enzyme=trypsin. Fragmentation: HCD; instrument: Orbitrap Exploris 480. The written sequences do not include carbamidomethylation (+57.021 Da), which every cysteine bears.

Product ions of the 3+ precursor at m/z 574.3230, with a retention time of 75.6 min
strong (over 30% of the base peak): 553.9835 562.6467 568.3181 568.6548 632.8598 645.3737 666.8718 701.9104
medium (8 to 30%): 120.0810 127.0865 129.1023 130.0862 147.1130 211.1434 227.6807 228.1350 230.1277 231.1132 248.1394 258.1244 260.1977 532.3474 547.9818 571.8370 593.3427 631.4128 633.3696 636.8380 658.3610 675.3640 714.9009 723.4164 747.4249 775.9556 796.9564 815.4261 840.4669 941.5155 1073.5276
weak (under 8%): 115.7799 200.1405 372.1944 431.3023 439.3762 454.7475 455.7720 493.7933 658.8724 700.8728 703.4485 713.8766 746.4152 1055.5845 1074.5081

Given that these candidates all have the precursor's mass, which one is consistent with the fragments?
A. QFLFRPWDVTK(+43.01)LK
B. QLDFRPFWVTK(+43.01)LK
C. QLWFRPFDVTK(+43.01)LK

Choose A, QFLFRPWDVTK(+43.01)LK.

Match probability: 90%
Fragment ions: y10++ 666.8718, prec-NH3+++ 568.6548, prec-H2O+++ 568.3181, y11++ 723.4164, y1-H2O 129.1023, y1 147.1130, imm. F 120.0810, b8-NH3 1073.5276, y2 260.1977, a2 248.1394, y9++ 593.3427, y10-NH3++ 658.3610, y4 532.3474, y12++ 796.9564, b2-H2O 258.1244, b5-NH3 675.3640, y11-NH3++ 714.9009, y1-NH3 130.0862, y5 631.4128, b10-H2O++ 636.8380, b3-NH3 372.1944, y3 431.3023